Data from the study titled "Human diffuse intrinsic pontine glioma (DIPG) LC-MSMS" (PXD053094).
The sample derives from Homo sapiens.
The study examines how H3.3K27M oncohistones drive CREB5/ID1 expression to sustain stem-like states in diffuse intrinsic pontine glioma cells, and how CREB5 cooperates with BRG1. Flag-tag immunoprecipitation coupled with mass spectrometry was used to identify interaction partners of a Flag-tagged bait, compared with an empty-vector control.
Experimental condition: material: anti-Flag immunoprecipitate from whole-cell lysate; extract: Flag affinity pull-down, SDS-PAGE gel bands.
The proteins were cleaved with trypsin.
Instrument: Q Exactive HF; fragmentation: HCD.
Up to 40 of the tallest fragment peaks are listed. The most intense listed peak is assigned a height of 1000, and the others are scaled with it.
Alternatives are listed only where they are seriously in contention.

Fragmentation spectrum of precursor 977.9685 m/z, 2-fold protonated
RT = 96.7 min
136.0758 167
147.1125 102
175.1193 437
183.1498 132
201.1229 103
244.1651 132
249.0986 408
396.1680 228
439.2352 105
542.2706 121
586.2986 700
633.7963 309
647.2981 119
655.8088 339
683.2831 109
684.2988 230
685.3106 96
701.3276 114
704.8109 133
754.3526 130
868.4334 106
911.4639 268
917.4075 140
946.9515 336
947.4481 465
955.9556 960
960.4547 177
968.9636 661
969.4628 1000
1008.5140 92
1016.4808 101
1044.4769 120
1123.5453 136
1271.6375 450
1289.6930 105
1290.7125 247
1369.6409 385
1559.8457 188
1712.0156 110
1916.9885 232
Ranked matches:
#1 YGPIVDVYVPLDFYTR and a calcium ion in place of two protons (+37.947 Da), position not fixed by the fragments: 0.40
#2 something unlisted: 0.60
Neutral mass: 1953.922 Da
Peak annotations:
136.0758 167 <imm(Y)>
147.1125 102 <?>
175.1193 437 <y1>
183.1498 132 <?>
201.1229 103 <?>
244.1651 132 <?>
249.0986 408 <?>
396.1680 228 <?>
439.2352 105 <y3>
542.2706 121 <?>
586.2986 700 <y4>
633.7963 309 <?>
647.2981 119 <?>
655.8088 339 <?>
683.2831 109 <?>
684.2988 230 <y5-NH3>
685.3106 96 <?>
701.3276 114 <y5>
704.8109 133 <y11-NH3++>
754.3526 130 <y12-NH3++>
868.4334 106 <?>
911.4639 268 <y7>
917.4075 140 <?>
946.9515 336 <?>
947.4481 465 <?>
955.9556 960 <?>
960.4547 177 <?>
968.9636 661 <p-H2O++>
969.4628 1000 <p-NH3++>
1008.5140 92 <?>
1016.4808 101 <a9>
1044.4769 120 <b9>
1123.5453 136 <?>
1271.6375 450 <?>
1289.6930 105 <?>
1290.7125 247 <?>
1369.6409 385 <b12>
1559.8457 188 <?>
1712.0156 110 <?>
1916.9885 232 <?>